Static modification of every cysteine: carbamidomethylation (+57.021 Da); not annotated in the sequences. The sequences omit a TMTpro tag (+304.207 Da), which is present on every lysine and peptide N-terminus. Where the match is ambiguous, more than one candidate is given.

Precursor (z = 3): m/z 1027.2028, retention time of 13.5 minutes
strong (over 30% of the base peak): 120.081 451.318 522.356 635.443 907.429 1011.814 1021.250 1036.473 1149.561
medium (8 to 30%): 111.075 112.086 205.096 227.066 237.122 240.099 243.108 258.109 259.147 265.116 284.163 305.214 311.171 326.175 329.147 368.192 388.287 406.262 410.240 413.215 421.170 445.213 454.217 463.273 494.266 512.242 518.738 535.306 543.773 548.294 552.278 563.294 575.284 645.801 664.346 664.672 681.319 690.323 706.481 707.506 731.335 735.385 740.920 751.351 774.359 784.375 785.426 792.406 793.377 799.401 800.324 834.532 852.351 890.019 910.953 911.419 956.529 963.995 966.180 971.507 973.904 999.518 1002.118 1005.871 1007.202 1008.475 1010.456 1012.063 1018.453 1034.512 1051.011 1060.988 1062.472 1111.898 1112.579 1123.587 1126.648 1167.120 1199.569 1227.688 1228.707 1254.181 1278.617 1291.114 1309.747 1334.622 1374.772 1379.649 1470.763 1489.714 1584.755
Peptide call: TEEAGDEIETFGLGVTYEQALAK
Match probability: 0.99
Explained intensity: 42%
Backbone bonds with an ion: 17 of 22
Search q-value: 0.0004
Measured neutral mass: 3078.587 Da
Residues the ladder does not order: F11-V15, Y17-E18
Interpreted peaks: 451.318 (y1), 522.356 (y2), 1036.473 (b7), 907.429 (b6), 635.443 (y3), 120.081 (imm(F)), 1149.561 (b8), 792.406 (b5), 1379.649 (b10), 834.532 (y5), 406.262 (b1), 1018.453 (b7-18), 240.099 (internal-EAG-18), 1008.475 (a7), 664.346 (b3), 1309.747 (y9-17), 305.214 (cleaved tag), 329.147 (internal-EQA), 735.385 (b4), 258.109 (internal-EAG), 1227.688 (y8), 535.306 (b2), 1126.648 (y7), 1278.617 (b9), 706.481 (y4), 421.170 (internal-YEQ)

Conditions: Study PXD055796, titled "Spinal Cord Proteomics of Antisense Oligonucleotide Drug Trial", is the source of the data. Organism: Homo sapiens. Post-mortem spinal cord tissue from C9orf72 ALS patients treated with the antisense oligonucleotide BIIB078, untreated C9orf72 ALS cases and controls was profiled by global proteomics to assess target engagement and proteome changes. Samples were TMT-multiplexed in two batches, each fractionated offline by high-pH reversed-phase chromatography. Experimental condition: run type: fraction series; material: spinal cord tissue; extract: high-pH reversed-phase peptide fraction; fraction: 60. The proteins were cleaved with trypsin. Instrument: Orbitrap Astral, HCD.